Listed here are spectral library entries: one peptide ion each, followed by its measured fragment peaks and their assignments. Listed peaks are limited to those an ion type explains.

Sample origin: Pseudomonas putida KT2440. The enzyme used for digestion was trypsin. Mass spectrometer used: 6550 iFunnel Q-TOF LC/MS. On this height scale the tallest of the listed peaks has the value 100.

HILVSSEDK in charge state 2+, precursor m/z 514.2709
86.095	42	imm. L/I
102.055	5	imm. E
110.070	63	imm. H
129.102	17	y1-H2O+
147.113	7	y1+
223.155	64	a2+
251.150	100	b2+
262.141	7	y2+
364.229	11	b3+
565.248	13	y5+
664.320	10	y6+
766.417	7	b7+
777.401	65	y7+
890.497	6	y8+
891.497	6	y8+ iso1
Match confidence: almost certain

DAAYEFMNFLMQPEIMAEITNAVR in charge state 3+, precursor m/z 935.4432
72.080	14	imm. V
86.097	58	imm. L/I
101.070	61	imm. Q
104.051	25	imm. M
120.082	27	imm. F
175.119	37	y1+
187.072	40	b2+
227.102	33	int(PE)
258.109	30	b3+
274.186	31	y2+
340.188	18	int(PEI)
421.166	22	b4+
459.270	14	y4+
550.216	18	b5+
560.317	23	y5+
672.348	36	y12++
672.852	39	y12++ iso1
697.286	18	b6+
727.867	20	y13-NH3++
802.431	20	y7+
873.462	100	y8+
1004.525	26	y9+
1089.434	18	b9+
1202.522	18	b10+
1333.566	13	b11+
1343.682	22	y12+
Match confidence: highly likely

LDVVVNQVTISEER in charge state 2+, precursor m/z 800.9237
72.081	71	imm. V
86.094	14	imm. L/I
175.118	34	y1+
229.118	37	b2+
328.186	100	b3+
399.260	44	a4+
413.237	9	int(DVVV)
427.256	43	b4+
520.240	52	y4+
526.322	17	b5+
633.323	21	y5+
637.342	12	y11++
734.369	36	y6+
768.423	24	b7+
792.414	13	precursor-NH3++
833.433	18	y7+
961.493	9	y8+
1075.539	70	y9+
1174.608	28	y10+
Match confidence: almost certain

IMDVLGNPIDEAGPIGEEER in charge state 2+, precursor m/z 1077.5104
72.084	13	imm. V
175.118	22	y1+
245.130	36	b2+
304.160	13	y2+
346.144	33	int(MDV)
360.156	59	b3+
385.204	21	int(DVLG)
431.230	36	a4+
433.209	12	y3+
459.226	46	b4+
572.305	43	b5+
619.271	60	y5+
629.332	30	b6+
726.353	55	b7-NH3+
743.373	77	b7+
829.411	57	y7+
886.422	97	y8+
897.944	21	y17++
953.503	27	b9+
955.449	15	y18++
957.467	26	y9+
1068.532	24	b10+
1069.009	16	precursor-NH3++
1069.529	26	b10+ iso1
1086.503	20	y10+
1180.563	16	b11-NH3+
1268.604	20	b12+
1325.643	27	b13+
1411.664	100	y13+
Match confidence: almost certain